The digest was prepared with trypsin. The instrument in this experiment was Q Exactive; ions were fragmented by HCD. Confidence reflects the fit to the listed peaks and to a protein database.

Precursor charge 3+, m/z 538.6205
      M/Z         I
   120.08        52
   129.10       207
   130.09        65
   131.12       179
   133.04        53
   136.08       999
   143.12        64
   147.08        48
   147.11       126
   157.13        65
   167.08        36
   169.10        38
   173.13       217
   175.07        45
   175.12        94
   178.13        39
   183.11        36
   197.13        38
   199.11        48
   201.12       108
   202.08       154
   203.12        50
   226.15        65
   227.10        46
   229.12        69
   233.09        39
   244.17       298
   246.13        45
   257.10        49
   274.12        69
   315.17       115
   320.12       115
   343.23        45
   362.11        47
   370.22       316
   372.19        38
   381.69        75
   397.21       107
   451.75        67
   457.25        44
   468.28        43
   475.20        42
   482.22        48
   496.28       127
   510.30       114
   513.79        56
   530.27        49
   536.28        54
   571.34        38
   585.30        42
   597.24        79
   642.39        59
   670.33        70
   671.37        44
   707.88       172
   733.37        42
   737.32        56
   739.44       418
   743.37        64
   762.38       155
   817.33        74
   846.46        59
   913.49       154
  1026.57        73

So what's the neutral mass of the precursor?
Applying (m/z − 1.00728) × 3 yields 1612.840 Da.

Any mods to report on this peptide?
Yes, the peptide is modified: carbamidomethylation on C2.

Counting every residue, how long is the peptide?
It has 14 residues.

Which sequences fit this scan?
LC(+57.02)SNLIGIHQAYPK
Probability correct: 99%
Next best: none in contention

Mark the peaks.
147.11 y1
244.17 y2
743.37 y6
372.19 y6++
913.49 y8
457.25 y8++
1026.57 y9
513.79 y9++
274.12 b2
475.20 b4
129.10 y1-H2O
130.09 y1-NH3
226.15 y2-H2O
246.13 a2
315.17 int SNL
362.11 int C(+57.02)SN
133.04 imm(C(cam))
136.08 imm(Y)

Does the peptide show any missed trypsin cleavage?
None present.

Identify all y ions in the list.
y1, y2, y6, y8 and y9.

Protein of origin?
Hexosyltransferase (NEMVEDRAFT_v1g243504, A7S848), residues 279 to 292.